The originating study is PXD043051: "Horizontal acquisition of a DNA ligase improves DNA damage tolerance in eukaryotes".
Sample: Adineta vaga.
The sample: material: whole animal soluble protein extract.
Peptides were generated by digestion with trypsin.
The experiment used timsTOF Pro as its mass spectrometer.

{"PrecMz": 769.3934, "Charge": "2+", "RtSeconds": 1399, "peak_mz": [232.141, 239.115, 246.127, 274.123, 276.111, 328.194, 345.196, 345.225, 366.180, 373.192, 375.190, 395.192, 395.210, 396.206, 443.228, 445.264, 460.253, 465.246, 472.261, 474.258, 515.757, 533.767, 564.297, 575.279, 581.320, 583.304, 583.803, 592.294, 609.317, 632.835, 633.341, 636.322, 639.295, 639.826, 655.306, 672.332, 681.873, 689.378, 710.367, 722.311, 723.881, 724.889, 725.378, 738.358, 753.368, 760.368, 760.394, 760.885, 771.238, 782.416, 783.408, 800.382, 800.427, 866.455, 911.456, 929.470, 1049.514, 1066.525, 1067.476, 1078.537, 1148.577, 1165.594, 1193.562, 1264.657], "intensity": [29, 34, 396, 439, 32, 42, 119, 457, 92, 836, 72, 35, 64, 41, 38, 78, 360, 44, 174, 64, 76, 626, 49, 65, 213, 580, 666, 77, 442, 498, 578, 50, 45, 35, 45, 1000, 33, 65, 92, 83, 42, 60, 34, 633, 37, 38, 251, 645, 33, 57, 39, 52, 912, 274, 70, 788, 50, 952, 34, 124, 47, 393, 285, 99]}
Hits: {"C[+57.0215]LVVHEKPDDLGR": 0.99}
PTMs: carbamidomethylation on C1
Error: +0.3 ppm
Bonds covered: 11 of 12
Assigned peaks: y2 = 232.141 | y3 = 345.225 | y4 = 460.253 | y5 = 575.279 | y6 = 672.332 | y7 = 800.427 | y8 = 929.470 | y9 = 1066.525 | y9++ = 533.767 | y10 = 1165.594 | y10++ = 583.304 | y11 = 1264.657 | y11++ = 632.835 | y12++ = 689.378 | b2 = 274.123 | b3 = 373.192 | b4 = 472.261 | b5 = 609.317 | b6 = 738.358 | b7 = 866.455 | b9 = 1078.537 | b10 = 1193.562 | y3-NH3 = 328.194 | y4-NH3 = 443.228 | y6-NH3 = 655.306 | y7-H2O = 782.416 | y7-NH3 = 783.408 | y8-H2O = 911.456 | y10-NH3 = 1148.577 | a2 = 246.127 | a3 = 345.196 | a5 = 581.320 | a6 = 710.367 | precursor-H2O++ = 760.394 | precursor-NH3++ = 760.885 | int(VHE) = 366.180 | int(VVHE) = 465.246 | y10++ isotope = 583.803 | y11++ isotope = 633.341